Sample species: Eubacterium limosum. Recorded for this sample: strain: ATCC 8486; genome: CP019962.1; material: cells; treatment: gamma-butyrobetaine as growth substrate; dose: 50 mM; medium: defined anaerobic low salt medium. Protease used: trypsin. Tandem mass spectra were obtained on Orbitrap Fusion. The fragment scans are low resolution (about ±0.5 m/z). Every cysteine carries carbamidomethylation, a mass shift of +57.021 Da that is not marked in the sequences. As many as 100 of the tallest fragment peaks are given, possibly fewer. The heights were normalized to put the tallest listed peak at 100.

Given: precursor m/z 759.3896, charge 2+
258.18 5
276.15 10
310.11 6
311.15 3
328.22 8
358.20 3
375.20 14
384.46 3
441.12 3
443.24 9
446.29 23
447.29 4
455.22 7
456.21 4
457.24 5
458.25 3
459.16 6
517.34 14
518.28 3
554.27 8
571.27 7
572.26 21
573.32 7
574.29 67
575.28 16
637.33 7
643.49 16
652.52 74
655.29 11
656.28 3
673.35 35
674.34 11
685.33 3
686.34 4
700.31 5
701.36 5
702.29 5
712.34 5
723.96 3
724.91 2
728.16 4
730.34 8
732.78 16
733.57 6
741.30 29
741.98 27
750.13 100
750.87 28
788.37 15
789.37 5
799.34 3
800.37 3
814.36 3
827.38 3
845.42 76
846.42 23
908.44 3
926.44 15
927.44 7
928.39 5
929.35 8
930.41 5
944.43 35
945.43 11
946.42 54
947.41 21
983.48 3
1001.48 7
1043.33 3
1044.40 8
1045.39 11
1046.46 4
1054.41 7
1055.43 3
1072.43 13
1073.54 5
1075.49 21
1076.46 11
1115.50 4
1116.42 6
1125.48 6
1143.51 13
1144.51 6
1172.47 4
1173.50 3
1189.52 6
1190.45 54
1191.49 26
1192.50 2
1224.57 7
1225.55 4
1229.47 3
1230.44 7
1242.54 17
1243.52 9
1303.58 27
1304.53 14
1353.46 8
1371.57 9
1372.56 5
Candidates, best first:
  TLLDETGDVGAAVEK	0.99
Modifications: none; Mass error: +1.7 ppm; Bond coverage: 12 of 14; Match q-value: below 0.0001; From protein: D-3-phosphoglycerate dehydrogenase (B2M23_00270, A0AAC9W1P4); Residues: 111-125; Residues the ladder does not order: T1-L2, D8-V9
Assignments: 276.15 is y(2), 375.20 is y(3), 446.29 is y(4), 517.34 is y(5), 574.29 is y(6), 788.37 is y(8), 845.42 is y(9), 946.42 is y(10), 1075.49 is y(11), 1190.45 is y(12), 1303.58 is y(13), 652.52 is y(13)^2, 328.22 is b(3), 443.24 is b(4), 572.26 is b(5), 730.34 is b(7), 944.43 is b(9), 1001.48 is b(10), 1072.43 is b(11), 1143.51 is b(12), 1242.54 is b(13), 1371.57 is b(14), 258.18 is y(2)-18, 358.20 is y(3)-17, 1172.47 is y(12)-18, 643.49 is y(13)-18^2, 310.11 is b(3)-18, 554.27 is b(5)-18, 655.29 is b(6)-18, 712.34 is b(7)-18, 926.44 is b(9)-18, 983.48 is b(10)-18, 1054.41 is b(11)-18, 1125.48 is b(12)-18, 1224.57 is b(13)-18, 702.29 is a(7), 1115.50 is a(12), 673.35 is y(7) or b(6), 750.13 is prec-18^2, 447.29 is y(4)+i, 518.28 is y(5)+i, 573.32 is b(5)+i, 575.28 is y(6)+i, 656.28 is b(6)-18+i, 789.37 is y(8)+i, 846.42 is y(9)+i, 927.44 is b(9)-18+i, 945.43 is b(9)+i, 947.41 is y(10)+i, 1055.43 is b(11)-18+i, 1073.54 is b(11)+i, 1076.46 is y(11)+i, 1144.51 is b(12)+i, 1191.49 is y(12)+i, 1225.55 is b(13)-18+i, 1243.52 is b(13)+i, 1304.53 is y(13)+i, 1372.56 is b(14)+i